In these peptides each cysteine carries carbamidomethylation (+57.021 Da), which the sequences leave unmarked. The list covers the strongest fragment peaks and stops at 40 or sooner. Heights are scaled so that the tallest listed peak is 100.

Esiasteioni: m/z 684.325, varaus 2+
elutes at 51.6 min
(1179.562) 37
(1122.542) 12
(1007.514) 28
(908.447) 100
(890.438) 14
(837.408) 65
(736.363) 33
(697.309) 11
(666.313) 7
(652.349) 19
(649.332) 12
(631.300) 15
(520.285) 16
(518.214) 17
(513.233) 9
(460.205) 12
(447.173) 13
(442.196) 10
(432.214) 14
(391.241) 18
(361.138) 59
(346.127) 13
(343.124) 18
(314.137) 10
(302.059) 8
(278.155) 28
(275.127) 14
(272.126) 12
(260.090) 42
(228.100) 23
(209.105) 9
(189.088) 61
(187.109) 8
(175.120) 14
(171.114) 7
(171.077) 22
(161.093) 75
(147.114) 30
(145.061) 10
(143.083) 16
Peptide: TSGDVATSEEIMK (99%)
PTMs: none
Calculated mass: 1366.6286 Da
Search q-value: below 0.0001
Protein: Letm1 RBD domain-containing protein (A0A8R2AQE0)
Location: 255-267
Organism: Bombyx mori
Measured neutral mass: 1366.635 Da
Stretches of unproven order: T1-S2
Annotation: 145.061 (internal SG), 147.114 (y1), 161.093 (a2), 171.077 (b2-H2O), 171.114 (internal VA), 189.088 (b2), 228.100 (b3-H2O), 260.090 (internal SGD), 272.126 (internal GDV), 278.155 (y2), 343.124 (b4-H2O), 346.127 (internal SEE), 361.138 (b4), 391.241 (y3), 432.214 (a5), 442.196 (b5-H2O), 447.173 (internal TSEE), 460.205 (b5), 513.233 (b6-H2O), 520.285 (y4), 649.332 (y5), 736.363 (y6), 837.408 (y7), 890.438 (y8-H2O), 908.447 (y8), 1007.514 (y9), 1122.542 (y10), 1179.562 (y11)

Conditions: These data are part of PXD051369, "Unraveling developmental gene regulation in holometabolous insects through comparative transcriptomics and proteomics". Species: Bombyx mori. Sample details: material: whole animal; time: egg, freshly laid (white); stage: egg. Digest: trypsin. The mass spectrometer used was Orbitrap Exploris 480, with HCD as the fragmentation method.